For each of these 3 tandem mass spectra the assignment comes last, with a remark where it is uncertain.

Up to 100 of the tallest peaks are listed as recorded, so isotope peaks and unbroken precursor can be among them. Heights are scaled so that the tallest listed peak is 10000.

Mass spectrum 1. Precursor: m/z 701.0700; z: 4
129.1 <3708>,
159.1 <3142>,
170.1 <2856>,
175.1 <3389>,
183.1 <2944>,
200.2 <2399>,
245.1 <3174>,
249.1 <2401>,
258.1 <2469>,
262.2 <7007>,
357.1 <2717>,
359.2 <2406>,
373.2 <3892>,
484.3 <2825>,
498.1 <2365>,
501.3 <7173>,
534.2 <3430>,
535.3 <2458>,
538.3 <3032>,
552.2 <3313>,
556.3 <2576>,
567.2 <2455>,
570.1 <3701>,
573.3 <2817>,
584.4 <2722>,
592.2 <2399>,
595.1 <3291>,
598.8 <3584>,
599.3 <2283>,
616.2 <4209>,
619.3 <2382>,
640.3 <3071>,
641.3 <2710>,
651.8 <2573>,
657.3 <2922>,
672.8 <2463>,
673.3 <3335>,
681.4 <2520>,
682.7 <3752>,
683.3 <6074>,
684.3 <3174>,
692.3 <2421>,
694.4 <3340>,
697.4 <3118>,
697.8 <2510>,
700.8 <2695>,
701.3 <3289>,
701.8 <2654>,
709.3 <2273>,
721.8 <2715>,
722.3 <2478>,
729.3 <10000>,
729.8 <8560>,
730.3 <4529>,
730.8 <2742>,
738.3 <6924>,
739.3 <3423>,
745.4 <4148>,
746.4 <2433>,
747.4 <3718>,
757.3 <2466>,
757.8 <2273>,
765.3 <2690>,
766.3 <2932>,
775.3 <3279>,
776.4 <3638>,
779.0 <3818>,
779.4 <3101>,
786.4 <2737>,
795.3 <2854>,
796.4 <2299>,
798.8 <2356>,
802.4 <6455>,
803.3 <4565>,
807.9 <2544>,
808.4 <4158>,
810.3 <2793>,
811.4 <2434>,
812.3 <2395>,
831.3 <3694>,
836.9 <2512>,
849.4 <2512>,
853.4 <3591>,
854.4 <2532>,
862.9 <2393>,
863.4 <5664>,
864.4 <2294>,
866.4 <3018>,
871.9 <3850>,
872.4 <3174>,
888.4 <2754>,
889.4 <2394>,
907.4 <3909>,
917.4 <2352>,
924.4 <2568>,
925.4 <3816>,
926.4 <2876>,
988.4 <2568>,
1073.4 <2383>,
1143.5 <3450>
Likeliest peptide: EEIERVLS[+79.9663]EDKLTSIFSEY[+79.9663]PEK
Confidence: 0.60
Not ruled out: none found
Marked peaks: 373.2 = y3 | 616.2 = y4 | 745.4 = y5 | 697.4 = y11++ | 1073.4 = y17++ | 501.3 = b4 | 657.3 = b5 | 129.1 = y1-H2O | 258.1 = y2-H2O | 599.3 = y4-NH3 | 862.9 = b15-H3PO4++ | 746.4 = y5 isotope

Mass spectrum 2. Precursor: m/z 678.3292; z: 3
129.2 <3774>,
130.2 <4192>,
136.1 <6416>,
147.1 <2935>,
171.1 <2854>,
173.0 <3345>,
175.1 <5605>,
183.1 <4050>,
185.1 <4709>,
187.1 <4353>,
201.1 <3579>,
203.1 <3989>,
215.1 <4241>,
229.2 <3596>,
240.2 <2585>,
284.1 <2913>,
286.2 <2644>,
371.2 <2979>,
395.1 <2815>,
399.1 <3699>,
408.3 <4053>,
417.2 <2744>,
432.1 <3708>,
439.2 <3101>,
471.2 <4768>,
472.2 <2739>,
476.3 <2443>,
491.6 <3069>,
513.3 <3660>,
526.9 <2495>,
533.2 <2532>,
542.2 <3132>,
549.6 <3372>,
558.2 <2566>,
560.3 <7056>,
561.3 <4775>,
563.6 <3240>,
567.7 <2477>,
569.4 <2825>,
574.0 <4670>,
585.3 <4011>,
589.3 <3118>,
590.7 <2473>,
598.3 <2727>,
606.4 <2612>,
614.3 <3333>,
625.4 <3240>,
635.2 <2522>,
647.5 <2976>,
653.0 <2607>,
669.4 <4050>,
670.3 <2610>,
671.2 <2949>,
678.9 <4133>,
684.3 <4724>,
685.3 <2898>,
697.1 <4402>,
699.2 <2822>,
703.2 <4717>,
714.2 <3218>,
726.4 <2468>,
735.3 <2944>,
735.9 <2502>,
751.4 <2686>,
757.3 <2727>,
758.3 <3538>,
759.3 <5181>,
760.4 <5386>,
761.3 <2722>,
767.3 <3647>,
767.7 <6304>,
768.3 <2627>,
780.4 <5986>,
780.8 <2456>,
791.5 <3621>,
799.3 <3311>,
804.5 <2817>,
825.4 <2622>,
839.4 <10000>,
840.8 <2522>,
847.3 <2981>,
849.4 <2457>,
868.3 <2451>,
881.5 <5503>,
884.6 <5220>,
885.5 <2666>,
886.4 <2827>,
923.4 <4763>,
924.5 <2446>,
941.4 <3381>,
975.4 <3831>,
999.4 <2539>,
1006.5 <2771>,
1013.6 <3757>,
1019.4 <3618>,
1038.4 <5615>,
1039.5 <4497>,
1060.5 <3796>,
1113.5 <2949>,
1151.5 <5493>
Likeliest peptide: no confident match

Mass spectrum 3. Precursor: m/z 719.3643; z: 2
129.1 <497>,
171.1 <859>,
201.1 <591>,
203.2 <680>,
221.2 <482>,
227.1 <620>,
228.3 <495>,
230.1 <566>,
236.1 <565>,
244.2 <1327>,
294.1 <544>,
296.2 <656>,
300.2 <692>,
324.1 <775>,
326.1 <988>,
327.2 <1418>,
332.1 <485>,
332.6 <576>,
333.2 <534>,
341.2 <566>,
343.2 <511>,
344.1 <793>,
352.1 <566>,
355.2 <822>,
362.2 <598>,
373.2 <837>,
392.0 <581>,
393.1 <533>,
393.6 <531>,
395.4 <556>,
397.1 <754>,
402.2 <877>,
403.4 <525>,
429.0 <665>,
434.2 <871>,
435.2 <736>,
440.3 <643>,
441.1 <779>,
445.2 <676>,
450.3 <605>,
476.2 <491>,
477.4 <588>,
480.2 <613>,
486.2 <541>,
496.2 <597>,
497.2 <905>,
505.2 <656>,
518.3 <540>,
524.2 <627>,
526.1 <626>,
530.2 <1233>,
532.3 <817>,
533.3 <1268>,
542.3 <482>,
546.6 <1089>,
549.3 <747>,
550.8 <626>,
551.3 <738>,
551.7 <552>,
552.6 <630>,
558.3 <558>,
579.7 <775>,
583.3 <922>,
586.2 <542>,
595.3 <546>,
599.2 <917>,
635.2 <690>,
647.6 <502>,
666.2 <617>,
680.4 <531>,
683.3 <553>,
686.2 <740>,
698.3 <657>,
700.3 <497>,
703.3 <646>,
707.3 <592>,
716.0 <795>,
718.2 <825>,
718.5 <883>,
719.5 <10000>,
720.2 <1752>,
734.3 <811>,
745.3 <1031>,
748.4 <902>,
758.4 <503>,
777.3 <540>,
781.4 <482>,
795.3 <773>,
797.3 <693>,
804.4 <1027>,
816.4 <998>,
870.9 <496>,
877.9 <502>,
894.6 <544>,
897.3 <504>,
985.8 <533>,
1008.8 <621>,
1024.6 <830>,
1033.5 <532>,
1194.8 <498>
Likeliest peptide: unidentified

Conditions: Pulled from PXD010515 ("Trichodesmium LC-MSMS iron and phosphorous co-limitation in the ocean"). The sample derives from Trichodesmium erythraeum IMS101. The protease used was trypsin. The mass spectrometer used for acquisition was Orbitrap Fusion. Fragments were measured at unit resolution, so match them within 0.5 m/z.